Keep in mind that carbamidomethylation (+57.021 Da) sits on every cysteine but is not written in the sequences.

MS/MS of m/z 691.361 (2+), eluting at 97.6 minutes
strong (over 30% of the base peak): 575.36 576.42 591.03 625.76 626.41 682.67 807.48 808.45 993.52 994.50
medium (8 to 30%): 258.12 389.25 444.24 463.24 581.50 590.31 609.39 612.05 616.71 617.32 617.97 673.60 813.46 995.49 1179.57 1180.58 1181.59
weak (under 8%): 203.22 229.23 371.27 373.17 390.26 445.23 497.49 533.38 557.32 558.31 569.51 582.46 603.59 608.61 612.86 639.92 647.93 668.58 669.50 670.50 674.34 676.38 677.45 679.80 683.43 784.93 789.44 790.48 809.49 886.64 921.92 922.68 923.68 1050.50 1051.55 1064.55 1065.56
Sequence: TVDHQLLWGEAL - confident
Modified residues: none; Chemical formula: C63H96N16O19; Share of listed intensity explained: 37%; Bonds covered: 6 of 11; Protein: Lysosomal alpha-glucosidase (GAA, P10253); Protein's organism: Homo sapiens
What each peak is: 203.22: y2 | 371.27: y4-H2O | 389.25: y4 | 390.26: y4 M+1 | 557.32: y5-H2O | 575.36: y5 | 581.50: b5 or b10-H2O²⁺ | 590.31: b10²⁺ | 625.76: b11²⁺ | 676.38: b6-H2O | 682.67: parent-H2O²⁺ | 789.44: b7-H2O | 790.48: b7-NH3 | 807.48: b7 | 993.52: b8 | 1050.50: b9 | 1179.57: b10 | 1181.59: y10

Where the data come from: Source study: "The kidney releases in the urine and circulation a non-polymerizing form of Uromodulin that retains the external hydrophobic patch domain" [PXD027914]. The sample derives from Homo sapiens. The digesting enzyme was chymotrypsin. Fragmentation was done with CID. Fragment tolerance: 0.5 m/z.